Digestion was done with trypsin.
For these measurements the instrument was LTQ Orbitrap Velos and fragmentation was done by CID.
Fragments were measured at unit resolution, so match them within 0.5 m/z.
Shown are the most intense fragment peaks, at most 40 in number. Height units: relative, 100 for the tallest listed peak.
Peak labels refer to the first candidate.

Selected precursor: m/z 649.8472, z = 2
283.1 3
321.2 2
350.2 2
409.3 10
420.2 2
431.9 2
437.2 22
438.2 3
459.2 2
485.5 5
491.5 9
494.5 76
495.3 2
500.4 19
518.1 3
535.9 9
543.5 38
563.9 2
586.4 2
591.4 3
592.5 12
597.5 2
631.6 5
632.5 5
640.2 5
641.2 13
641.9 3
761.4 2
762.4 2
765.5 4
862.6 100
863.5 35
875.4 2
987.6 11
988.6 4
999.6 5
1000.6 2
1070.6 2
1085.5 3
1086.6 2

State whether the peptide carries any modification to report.
Modifications to report: none.

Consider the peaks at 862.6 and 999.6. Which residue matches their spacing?
The gap equals 137.0 and corresponds to histidine (H), which has a residue mass of 137.1.

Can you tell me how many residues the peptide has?
11 residues.

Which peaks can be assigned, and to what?
a4 = 409.3, y7 2+ = 431.9, b4 = 437.2, b4 13C = 438.2, y8-H2O 2+ = 491.5, y8 2+ = 500.4, y9 2+ = 535.9, y10 2+ = 592.5, precursor-H2O 2+ = 641.2, y6 = 765.5, y7 = 862.6, y7 13C = 863.5, y8 = 999.6, y8 13C = 1000.6, y9 = 1070.6

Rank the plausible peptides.
- DIAHPITQTFR: firm